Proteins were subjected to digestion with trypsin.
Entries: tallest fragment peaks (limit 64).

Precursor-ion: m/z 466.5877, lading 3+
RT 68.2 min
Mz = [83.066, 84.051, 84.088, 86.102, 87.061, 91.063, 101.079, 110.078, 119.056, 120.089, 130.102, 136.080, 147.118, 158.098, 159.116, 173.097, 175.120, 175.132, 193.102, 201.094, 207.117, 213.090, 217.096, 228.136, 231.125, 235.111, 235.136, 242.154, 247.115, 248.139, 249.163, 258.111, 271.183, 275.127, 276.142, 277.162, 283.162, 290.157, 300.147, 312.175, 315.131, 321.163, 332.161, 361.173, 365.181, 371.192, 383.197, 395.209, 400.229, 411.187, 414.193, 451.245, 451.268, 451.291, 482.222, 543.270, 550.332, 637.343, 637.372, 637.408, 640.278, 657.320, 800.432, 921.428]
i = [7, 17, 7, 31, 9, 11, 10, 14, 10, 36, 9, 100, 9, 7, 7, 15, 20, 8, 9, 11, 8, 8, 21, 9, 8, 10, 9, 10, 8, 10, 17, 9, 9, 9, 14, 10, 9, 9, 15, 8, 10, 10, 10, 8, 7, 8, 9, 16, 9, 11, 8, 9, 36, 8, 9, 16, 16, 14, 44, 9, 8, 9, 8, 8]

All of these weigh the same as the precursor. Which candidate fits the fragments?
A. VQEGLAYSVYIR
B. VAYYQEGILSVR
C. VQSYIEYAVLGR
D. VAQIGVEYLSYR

Answer: A
The b and y ions that match come to 7 for A, 2 for B, 2 for C and 1 for D.

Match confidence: 99%
Fragment ions: 175.120 -> y1, 451.268 -> y3, 550.332 -> y4, 637.372 -> y5, 800.432 -> y6, 228.136 -> b2, 414.193 -> b4, 158.098 -> y1-NH3, 271.183 -> y2-NH3